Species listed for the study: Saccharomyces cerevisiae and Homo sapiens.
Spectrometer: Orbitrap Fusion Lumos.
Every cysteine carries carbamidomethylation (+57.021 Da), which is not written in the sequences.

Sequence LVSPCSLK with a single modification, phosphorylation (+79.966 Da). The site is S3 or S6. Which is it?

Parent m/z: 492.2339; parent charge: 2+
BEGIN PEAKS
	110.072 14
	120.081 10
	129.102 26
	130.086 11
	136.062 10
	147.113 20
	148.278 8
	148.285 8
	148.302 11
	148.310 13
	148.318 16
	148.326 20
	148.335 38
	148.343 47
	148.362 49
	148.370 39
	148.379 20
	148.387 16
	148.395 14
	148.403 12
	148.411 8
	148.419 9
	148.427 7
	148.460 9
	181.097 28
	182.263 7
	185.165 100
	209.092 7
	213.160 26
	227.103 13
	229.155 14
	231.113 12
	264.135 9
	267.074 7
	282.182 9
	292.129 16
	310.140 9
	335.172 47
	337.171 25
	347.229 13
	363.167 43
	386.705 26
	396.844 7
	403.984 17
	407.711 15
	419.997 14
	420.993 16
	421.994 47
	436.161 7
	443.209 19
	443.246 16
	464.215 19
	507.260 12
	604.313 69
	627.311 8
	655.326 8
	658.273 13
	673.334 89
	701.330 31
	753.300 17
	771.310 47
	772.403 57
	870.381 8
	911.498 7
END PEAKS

It is on S3, making the peptide LVS(ph)PCSLK. Ion evidence (y3 at 347.229, y4 at 507.260 and y5 at 604.313) fits S3, not S6.

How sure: firm
Labelled peaks: 185.165 (a2), 673.334 (y6-H3PO4), 604.313 (y5), 772.403 (y7-H3PO4), 771.310 (y6), 129.102 (y1-H2O), 213.160 (b2), 386.705 (y7-H3PO4++), 337.171 (y6-H3PO4++), 147.113 (y1), 753.300 (y6-H2O), 443.246 (precursor-H3PO4++), 347.229 (y3), 507.260 (y4), 130.086 (y1-NH3), 282.182 (b3-H3PO4), 870.381 (y7)